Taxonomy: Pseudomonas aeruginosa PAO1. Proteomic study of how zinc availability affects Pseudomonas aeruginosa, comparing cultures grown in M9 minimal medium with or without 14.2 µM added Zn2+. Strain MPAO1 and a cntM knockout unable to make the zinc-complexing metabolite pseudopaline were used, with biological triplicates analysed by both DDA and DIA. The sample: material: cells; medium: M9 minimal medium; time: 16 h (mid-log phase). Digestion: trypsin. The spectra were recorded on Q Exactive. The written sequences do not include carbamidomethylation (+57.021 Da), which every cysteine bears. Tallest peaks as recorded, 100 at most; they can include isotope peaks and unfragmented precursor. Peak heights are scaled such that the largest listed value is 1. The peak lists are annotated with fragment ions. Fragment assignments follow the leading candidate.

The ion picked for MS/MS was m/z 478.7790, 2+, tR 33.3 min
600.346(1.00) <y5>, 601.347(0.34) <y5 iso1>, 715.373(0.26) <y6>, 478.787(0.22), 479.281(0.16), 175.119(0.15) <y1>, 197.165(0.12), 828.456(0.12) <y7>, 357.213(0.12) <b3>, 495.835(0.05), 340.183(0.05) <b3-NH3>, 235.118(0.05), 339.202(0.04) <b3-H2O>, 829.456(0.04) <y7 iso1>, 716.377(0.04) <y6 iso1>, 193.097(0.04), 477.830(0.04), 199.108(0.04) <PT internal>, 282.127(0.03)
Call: KLDPTQVR [99%]
Molecular formula: C41H73N13O13
Calculated mass: 955.5451 Da
Precursor error: -1.7 ppm
Backbone bonds with an ion: 4 of 7
Measured neutral mass: 955.543 Da